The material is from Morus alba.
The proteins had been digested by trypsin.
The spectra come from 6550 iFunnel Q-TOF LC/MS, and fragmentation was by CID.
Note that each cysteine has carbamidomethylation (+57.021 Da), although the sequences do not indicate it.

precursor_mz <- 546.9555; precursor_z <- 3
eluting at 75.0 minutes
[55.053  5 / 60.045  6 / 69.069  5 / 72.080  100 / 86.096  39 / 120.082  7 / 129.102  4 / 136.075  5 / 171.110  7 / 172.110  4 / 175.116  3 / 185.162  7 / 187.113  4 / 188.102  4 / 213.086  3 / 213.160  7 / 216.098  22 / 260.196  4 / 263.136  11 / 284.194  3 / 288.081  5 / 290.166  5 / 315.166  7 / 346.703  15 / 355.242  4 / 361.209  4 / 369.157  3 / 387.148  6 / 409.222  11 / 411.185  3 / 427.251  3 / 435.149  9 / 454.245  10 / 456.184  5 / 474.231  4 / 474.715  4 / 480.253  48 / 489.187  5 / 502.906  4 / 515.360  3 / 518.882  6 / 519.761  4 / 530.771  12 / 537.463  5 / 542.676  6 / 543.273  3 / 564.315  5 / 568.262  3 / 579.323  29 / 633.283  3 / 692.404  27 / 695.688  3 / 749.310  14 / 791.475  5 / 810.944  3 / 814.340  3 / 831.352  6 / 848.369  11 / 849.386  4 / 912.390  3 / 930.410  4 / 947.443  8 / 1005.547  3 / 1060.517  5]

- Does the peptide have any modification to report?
  The answer is no.

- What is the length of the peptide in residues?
  It has 15 residues.

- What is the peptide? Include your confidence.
  TNVFGDDVVIVAAYR, high

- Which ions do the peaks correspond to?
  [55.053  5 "unknown" / 60.045  6 "unknown" / 69.069  5 "unknown" / 72.080  100 "imm(V)" / 86.096  39 "imm(L/I)" / 120.082  7 "imm(F)" / 129.102  4 "unknown" / 136.075  5 "imm(Y)" / 171.110  7 "unknown" / 172.110  4 "unknown" / 175.116  3 "y1" / 185.162  7 "unknown" / 187.113  4 "unknown" / 188.102  4 "a2" / 213.086  3 "unknown" / 213.160  7 "internal-VI" / 216.098  22 "b2" / 260.196  4 "unknown" / 263.136  11 "unknown" / 284.194  3 "internal-IVA" / 288.081  5 "internal-GDD" / 290.166  5 "y5++" / 315.166  7 "b3" / 346.703  15 "y6++" / 355.242  4 "unknown" / 361.209  4 "unknown" / 369.157  3 "unknown" / 387.148  6 "internal-GDDV" / 409.222  11 "y3" / 411.185  3 "unknown" / 427.251  3 "internal-DVVI" / 435.149  9 "internal-FGDD" / 454.245  10 "unknown" / 456.184  5 "unknown" / 474.231  4 "unknown" / 474.715  4 "unknown" / 480.253  48 "y4" / 489.187  5 "unknown" / 502.906  4 "unknown" / 515.360  3 "unknown" / 518.882  6 "unknown" / 519.761  4 "unknown" / 530.771  12 "unknown" / 537.463  5 "unknown" / 542.676  6 "unknown" / 543.273  3 "unknown" / 564.315  5 "unknown" / 568.262  3 "unknown" / 579.323  29 "y5" / 633.283  3 "unknown" / 692.404  27 "y6" / 695.688  3 "unknown" / 749.310  14 "b7" / 791.475  5 "y7" / 810.944  3 "unknown" / 814.340  3 "unknown" / 831.352  6 "b8-NH3" / 848.369  11 "b8" / 849.386  4 "unknown" / 912.390  3 "unknown" / 930.410  4 "b9-NH3" / 947.443  8 "b9" / 1005.547  3 "unknown" / 1060.517  5 "b10"]

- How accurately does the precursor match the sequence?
  The calculated value is m/z 546.9544, and the resulting error is +2.0 ppm.

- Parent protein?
  acetyl-CoA C-acyltransferase (L484_017921, W9RJR4, Morus notabilis), residues 47 to 61.

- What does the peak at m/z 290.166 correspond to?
  That peak, m/z 290.166, is y5++: the last 5 residues (VAAYR), charge 2+.